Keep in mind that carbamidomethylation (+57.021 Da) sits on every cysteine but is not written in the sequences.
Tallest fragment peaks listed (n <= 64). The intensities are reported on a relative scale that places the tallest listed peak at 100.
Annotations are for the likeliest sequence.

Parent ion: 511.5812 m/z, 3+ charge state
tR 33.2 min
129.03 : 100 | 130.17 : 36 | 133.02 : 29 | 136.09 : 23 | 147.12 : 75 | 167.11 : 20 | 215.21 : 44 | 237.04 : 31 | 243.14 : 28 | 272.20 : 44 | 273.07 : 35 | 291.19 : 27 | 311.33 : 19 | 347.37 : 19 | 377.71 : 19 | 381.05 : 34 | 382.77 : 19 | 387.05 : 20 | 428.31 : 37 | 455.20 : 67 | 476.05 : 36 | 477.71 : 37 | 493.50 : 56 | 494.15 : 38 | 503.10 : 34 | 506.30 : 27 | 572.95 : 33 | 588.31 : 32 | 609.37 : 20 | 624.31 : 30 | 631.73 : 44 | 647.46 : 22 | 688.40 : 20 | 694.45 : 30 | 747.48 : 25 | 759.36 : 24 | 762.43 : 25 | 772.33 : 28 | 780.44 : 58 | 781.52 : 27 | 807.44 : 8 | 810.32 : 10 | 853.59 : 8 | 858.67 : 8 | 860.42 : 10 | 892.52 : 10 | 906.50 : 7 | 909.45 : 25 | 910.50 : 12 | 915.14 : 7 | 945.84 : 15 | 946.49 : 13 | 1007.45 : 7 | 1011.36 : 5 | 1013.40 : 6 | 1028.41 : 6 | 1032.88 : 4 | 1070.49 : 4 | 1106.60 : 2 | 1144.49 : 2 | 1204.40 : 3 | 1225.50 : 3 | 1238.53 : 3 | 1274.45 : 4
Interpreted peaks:
129.03 → a1 or y1-H2O
147.12 → y1
272.20 → b2
291.19 → y3
377.71 → b7-H2O²⁺
381.05 → y7²⁺
387.05 → b7²⁺
428.31 → b4
455.20 → b8²⁺
588.31 → b5
624.31 → y6
631.73 → y12²⁺
772.33 → b7
909.45 → b8
910.50 → b8 iso1
1225.50 → b11-NH3
First choice: RN[Deamidated]GVCPSHFSVGSK
Conf.: 98%
Modifications: deamidation on N2
Calculated mass: 1531.7202 Da
Bonds covered: 7 of 13
From protein: Small ribosomal subunit protein eS19 (rps19, A0A0R4IJ49)
Observed mass: 1531.722 Da

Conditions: The material is from Danio rerio. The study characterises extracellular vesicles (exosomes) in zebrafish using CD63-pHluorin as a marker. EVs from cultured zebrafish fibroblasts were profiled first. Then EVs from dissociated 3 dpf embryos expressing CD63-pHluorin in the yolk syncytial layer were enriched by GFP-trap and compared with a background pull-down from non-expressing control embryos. The sample: material: extracellular vesicles. Digest: trypsin. Run on LTQ Orbitrap, fragmented with HCD. Low-resolution MS/MS; allow 0.5 m/z on fragment masses.